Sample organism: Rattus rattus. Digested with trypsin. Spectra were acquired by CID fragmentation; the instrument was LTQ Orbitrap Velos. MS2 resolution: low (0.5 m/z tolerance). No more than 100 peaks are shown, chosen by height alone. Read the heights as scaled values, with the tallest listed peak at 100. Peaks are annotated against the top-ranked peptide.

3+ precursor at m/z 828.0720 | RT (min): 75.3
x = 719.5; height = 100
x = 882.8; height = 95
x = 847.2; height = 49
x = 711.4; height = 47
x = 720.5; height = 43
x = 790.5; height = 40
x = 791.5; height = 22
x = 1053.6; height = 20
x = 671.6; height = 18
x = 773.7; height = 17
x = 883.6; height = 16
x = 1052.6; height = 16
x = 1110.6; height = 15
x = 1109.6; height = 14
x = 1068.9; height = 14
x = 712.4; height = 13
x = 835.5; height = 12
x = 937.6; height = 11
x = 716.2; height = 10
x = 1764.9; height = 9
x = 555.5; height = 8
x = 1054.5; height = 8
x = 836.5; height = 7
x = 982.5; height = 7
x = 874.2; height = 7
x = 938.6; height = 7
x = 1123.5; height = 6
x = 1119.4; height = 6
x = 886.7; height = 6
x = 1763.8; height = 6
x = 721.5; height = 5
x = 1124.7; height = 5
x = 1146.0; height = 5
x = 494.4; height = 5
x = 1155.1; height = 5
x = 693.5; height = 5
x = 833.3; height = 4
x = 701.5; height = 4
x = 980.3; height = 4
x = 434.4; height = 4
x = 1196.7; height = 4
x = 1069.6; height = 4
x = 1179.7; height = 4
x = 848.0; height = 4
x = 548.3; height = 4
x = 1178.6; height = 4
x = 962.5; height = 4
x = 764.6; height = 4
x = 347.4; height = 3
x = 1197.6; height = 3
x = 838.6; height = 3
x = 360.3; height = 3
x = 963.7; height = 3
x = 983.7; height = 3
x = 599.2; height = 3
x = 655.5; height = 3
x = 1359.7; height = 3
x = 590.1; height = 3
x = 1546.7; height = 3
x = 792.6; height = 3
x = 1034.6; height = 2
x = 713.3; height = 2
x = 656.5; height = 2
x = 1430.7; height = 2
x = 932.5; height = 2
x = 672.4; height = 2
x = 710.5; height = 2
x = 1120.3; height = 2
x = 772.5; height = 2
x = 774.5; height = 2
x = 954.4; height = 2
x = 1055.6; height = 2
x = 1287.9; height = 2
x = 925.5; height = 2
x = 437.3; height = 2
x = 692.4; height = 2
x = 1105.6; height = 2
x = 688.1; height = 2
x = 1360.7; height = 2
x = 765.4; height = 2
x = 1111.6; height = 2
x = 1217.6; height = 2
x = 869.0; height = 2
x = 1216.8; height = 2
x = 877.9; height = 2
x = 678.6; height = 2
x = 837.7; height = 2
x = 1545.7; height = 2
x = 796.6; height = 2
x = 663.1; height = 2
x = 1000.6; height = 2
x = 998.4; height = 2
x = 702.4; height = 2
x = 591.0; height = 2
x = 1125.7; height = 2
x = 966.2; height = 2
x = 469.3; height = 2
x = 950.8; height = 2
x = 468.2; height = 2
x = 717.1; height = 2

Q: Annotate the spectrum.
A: y3 at 347.4, y6++ at 360.3, b1 at 434.4, y4 at 494.4, b2 at 548.3, b9-H2O++ at 671.6, b3-H2O at 693.5, y6-H2O at 701.5, y6-H2O 13C at 702.4, b3 at 711.4, b3 13C at 712.4, b10++ at 716.2, y6 at 719.5, y6 13C at 720.5, y7-H2O at 772.5, b11++ at 773.7, y7 at 790.5, b12++ at 847.2, b13++ at 882.8, y8 at 937.6, y8 13C at 938.6, b6 at 962.5, y9-H2O at 1034.6, y9 at 1052.6, b16++ at 1068.9, y10-H2O at 1105.6, b7 at 1109.6, y10 at 1123.5, y10 13C at 1124.7, b8-H2O at 1178.6, b8-NH3 at 1179.7, b8 at 1196.7, b8 13C at 1197.6, b9 at 1359.7, b9 13C at 1360.7, b10 at 1430.7, b11 at 1545.7, b13 at 1763.8

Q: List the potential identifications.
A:
1. (+304.21)-ENYPPGFSYADFAPQFTAR: almost certain

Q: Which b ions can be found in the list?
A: b1, b2, b3, b6, b7, b8, b9, b10, b11, b12, b13 and b16.

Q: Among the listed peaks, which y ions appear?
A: y3, y4, y6, y7, y8, y9 and y10.

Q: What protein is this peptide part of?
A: Tissue alpha-L-fucosidase (Fuca1, P17164, Rattus norvegicus), residues 91 to 109.

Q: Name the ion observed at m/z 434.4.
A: m/z 434.4 = b1; the first residue (E), charge 1+.